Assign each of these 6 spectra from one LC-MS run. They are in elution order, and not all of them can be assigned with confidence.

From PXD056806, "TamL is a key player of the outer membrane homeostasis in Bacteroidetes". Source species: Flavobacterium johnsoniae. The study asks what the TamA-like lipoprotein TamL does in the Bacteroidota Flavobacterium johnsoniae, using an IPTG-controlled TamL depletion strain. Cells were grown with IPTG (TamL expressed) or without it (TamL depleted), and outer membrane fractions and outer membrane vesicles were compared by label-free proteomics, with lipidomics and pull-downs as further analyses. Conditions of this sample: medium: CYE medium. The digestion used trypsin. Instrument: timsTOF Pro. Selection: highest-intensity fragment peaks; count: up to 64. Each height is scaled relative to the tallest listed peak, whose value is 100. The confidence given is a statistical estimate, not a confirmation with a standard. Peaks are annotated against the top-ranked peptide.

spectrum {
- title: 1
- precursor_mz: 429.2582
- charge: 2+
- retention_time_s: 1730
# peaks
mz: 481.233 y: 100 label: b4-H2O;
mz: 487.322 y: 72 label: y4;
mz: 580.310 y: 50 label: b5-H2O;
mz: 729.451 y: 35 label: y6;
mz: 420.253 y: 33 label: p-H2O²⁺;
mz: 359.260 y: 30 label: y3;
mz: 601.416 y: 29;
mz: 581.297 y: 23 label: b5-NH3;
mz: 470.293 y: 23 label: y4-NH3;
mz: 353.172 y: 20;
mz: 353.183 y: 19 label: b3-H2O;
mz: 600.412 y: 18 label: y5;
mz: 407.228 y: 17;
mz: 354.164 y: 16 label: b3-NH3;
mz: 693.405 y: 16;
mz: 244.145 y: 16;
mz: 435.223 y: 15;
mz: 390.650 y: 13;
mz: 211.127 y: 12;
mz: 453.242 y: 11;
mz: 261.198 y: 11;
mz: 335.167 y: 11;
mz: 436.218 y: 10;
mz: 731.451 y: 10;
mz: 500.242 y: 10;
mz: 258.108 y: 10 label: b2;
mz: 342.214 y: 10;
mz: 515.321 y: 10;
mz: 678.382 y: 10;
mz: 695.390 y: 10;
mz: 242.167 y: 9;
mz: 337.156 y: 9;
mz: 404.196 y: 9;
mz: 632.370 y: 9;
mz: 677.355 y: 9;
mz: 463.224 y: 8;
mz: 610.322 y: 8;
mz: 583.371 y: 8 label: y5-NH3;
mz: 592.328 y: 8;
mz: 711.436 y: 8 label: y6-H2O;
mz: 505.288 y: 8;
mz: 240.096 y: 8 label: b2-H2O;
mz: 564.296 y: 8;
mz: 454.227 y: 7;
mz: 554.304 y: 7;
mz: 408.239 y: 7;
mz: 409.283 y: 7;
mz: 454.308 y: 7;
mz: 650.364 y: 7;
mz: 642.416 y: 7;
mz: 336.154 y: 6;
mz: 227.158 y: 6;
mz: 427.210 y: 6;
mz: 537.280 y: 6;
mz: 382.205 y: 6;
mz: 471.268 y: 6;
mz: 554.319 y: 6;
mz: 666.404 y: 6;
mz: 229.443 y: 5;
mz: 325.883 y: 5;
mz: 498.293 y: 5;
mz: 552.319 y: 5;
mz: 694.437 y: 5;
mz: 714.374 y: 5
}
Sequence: QEIQVLK 95%

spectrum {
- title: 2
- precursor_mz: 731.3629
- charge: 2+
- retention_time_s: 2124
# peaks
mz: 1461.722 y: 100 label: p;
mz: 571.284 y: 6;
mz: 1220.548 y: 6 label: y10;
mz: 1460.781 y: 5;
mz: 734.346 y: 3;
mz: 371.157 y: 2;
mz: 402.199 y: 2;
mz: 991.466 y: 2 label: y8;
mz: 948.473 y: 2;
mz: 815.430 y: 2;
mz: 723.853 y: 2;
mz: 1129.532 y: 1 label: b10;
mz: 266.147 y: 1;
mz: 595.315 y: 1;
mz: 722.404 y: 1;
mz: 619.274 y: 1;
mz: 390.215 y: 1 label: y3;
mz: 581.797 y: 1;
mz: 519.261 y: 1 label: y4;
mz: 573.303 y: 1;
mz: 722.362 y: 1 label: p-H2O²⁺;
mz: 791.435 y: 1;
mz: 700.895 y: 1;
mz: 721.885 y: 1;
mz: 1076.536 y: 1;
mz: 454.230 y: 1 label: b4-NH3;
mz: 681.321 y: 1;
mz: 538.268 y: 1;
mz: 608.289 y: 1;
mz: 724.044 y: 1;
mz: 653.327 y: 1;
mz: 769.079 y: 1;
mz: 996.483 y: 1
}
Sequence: KINDTIEEEGWK 90%

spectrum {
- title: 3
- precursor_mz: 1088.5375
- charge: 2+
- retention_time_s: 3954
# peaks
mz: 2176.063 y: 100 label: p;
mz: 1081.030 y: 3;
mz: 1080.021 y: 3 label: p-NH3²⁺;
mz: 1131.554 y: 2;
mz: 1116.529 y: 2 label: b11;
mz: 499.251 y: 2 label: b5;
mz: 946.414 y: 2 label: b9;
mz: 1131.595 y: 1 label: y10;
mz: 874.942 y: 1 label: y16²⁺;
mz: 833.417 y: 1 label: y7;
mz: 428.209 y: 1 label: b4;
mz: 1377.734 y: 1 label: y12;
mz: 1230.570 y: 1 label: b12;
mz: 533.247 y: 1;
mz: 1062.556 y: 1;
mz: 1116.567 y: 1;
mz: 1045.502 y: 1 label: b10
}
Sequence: LGQEADGQFVANISSQINER 45% / IGQEADGQFVANISSQINER 45%
These differ only by I and L, which have the same mass.

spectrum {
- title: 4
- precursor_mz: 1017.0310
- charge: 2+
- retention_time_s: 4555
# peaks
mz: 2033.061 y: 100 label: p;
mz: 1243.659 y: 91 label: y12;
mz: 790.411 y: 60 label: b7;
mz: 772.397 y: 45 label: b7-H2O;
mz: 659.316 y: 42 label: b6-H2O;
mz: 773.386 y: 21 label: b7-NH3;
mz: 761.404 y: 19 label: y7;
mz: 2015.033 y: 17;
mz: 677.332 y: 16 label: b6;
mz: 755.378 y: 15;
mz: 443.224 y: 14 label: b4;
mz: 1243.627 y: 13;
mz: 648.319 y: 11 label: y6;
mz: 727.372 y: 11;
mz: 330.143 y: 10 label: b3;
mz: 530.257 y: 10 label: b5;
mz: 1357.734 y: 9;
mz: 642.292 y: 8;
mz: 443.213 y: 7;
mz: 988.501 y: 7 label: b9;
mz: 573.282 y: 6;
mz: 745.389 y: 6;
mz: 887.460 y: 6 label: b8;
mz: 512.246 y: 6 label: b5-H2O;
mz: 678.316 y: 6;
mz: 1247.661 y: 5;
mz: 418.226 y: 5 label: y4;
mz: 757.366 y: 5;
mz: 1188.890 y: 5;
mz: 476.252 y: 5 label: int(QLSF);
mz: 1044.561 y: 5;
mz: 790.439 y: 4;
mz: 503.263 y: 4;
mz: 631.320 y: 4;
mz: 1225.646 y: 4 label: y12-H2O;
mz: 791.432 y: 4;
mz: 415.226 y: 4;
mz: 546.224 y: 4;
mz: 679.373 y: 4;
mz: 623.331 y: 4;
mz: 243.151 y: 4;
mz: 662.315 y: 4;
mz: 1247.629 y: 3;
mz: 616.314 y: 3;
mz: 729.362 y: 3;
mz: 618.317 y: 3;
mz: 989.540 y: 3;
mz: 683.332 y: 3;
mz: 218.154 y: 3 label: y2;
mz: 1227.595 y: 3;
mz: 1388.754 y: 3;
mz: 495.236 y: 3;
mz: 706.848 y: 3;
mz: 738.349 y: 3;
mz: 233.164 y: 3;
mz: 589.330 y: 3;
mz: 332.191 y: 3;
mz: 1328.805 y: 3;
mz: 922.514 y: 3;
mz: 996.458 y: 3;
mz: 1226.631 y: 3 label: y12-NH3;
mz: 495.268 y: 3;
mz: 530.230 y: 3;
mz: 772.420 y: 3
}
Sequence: SNQLSFLPTGNIITEAEAK 99%

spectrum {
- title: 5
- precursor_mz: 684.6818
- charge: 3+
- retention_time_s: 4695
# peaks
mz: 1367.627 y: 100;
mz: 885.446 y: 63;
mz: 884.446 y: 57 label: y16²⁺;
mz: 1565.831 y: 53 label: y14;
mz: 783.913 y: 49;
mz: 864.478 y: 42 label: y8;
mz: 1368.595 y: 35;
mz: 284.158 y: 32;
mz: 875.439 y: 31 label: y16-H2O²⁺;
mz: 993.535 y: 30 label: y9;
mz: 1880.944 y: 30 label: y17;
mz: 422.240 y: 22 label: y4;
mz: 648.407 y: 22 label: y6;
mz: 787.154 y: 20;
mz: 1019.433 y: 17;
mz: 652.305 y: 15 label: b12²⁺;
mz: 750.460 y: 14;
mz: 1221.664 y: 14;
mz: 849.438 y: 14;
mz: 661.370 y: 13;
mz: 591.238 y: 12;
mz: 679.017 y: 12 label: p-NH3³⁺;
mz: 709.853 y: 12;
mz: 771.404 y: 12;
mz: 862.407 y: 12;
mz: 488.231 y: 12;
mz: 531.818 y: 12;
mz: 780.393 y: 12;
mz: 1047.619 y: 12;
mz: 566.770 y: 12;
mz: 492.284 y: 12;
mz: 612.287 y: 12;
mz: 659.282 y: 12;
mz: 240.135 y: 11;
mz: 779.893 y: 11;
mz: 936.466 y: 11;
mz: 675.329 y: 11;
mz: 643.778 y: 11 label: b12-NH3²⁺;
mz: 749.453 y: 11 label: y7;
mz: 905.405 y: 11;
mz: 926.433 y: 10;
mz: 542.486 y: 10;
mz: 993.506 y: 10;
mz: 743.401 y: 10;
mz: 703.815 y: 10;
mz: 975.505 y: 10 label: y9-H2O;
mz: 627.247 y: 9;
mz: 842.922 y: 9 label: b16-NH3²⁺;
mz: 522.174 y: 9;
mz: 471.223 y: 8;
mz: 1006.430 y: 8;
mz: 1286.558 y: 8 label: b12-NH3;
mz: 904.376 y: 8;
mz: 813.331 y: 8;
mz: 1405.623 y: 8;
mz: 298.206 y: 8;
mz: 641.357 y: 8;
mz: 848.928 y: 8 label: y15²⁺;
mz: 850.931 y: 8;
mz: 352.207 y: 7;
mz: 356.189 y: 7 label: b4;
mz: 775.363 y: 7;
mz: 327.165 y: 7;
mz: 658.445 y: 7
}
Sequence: NGIAMSEKDIEDTILAFGK 99%

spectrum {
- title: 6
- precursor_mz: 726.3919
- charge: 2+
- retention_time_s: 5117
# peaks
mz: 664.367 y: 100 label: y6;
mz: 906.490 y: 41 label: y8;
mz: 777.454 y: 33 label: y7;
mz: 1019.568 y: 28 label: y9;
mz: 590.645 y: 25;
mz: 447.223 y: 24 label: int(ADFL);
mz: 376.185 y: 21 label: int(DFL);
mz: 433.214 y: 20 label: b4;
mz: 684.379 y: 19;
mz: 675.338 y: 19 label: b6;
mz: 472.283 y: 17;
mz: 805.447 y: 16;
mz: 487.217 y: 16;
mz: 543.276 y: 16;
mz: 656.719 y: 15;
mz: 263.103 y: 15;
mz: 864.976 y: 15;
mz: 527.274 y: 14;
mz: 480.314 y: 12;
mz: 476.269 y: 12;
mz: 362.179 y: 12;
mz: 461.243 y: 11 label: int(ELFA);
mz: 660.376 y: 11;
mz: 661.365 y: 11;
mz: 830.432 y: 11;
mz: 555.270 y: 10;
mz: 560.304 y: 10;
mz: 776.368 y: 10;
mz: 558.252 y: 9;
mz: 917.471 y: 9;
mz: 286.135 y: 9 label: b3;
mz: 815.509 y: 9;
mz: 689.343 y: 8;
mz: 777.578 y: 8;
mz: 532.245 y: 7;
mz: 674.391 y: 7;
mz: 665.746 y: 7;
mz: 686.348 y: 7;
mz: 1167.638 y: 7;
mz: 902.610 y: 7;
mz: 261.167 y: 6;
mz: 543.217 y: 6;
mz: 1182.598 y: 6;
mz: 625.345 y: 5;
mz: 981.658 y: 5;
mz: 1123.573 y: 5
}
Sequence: VADFLELGELFAK 90%